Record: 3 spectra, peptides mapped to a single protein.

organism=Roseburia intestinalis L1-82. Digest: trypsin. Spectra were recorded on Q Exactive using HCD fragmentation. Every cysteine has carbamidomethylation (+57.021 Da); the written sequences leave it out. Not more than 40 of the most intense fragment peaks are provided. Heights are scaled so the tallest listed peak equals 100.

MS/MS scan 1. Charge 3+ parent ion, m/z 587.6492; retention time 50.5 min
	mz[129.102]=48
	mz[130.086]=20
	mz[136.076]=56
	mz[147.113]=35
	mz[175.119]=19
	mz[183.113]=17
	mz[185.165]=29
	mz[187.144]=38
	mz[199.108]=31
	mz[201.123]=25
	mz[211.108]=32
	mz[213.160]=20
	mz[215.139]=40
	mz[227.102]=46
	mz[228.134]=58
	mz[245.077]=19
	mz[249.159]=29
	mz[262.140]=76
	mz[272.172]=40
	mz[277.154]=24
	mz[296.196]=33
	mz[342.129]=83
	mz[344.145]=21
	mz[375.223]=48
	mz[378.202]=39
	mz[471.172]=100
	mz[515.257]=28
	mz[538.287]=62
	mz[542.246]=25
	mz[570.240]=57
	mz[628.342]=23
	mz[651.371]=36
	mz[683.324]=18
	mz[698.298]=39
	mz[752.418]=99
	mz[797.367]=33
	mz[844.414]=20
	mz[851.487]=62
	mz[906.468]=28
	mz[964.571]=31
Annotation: {"147.113": "y1+", "262.140": "y2+", "375.223": "y3+", "538.287": "y4+", "651.371": "y5+", "752.418": "y6+", "851.487": "y7+", "964.571": "y8+", "228.134": "b2+", "698.298": "b6+", "797.367": "b7+", "129.102": "y1-H2O+", "130.086": "y1-NH3+", "211.108": "b2-NH3+", "183.113": "internal VT-H2O", "185.165": "internal VL-CO", "187.144": "internal TL-CO", "199.108": "internal PE-CO", "201.123": "internal VT", "213.160": "internal VL", "215.139": "internal TL", "227.102": "internal PE", "245.077": "internal ED", "249.159": "internal LY-CO", "277.154": "internal LY", "342.129": "internal PED", "344.145": "internal DEV", "378.202": "internal TLY", "471.172": "internal PEDE", "570.240": "internal PEDEV", "683.324": "internal PEDEVL", "136.076": "immonium Y"}
Proposed peptide: VQPEDEVLVTLYIDK (0.99)

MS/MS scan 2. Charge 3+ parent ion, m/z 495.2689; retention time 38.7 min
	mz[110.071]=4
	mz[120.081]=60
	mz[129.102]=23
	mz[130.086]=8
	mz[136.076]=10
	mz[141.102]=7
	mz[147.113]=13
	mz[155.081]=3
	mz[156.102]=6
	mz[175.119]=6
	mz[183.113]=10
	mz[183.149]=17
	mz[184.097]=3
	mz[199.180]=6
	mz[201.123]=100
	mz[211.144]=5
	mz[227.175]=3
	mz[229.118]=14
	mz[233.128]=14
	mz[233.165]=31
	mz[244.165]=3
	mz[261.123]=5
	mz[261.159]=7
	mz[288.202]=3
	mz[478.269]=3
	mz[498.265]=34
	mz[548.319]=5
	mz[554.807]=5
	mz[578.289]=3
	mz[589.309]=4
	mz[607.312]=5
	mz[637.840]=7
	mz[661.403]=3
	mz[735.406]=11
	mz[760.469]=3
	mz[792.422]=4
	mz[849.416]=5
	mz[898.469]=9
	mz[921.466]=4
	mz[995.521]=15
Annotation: {"147.113": "y1+", "478.269": "y4+", "607.312": "y5+", "735.406": "y6+", "898.469": "y7+", "995.521": "y8+", "498.265": "y8++", "554.807": "y9++", "229.118": "b2+", "129.102": "y1-H2O+", "130.086": "y1-NH3+", "201.123": "a2+", "183.149": "internal LP-CO", "211.144": "internal LP", "233.128": "internal PY-CO", "233.165": "internal LF-CO", "261.123": "internal PY", "261.159": "internal LF", "120.081": "immonium F", "136.076": "immonium Y"}
Proposed peptide: DLFLPYKEMTVK (0.99)

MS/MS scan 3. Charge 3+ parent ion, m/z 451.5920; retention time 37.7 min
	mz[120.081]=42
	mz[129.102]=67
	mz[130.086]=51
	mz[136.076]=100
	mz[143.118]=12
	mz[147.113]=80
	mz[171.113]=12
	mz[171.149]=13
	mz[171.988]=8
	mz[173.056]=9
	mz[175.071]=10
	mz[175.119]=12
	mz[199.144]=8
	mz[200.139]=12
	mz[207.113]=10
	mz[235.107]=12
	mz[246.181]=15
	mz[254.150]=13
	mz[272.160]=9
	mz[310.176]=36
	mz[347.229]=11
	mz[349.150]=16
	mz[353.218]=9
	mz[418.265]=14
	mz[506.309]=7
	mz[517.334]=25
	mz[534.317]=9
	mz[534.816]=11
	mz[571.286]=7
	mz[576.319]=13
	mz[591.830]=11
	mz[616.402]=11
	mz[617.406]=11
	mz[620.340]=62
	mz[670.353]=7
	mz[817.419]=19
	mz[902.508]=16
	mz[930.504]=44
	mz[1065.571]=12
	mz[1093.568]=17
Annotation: {"147.113": "y1+", "310.176": "y2+", "534.317": "y8++", "591.830": "y9++", "620.340": "y10++", "171.113": "b2+", "930.504": "b8+", "129.102": "y1-H2O+", "130.086": "y1-NH3+", "143.118": "a2+", "902.508": "a8+", "173.056": "internal GD", "120.081": "immonium F", "136.076": "immonium Y", "534.816": "y8++ 13C"}
Proposed peptide: IGDELRVFLYK (0.99)
Probably mixed in: YANIGDVVVATVK/3 at m/z 450.26, with b2+ 235.107, y2+ 246.181, y3+ 347.229, b3+ 349.150, y4+ 418.265, y5+ 517.334, y6+ 616.402

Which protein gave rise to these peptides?
Conserved virulence factor B (cvfB, C7G5B4).

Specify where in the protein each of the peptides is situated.
IGDELRVFLYK (44-54), DLFLPYKEMTVK (96-107), VQPEDEVLVTLYIDK (108-122).

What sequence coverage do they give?
They account for 38 of the protein's 278 residues (14%).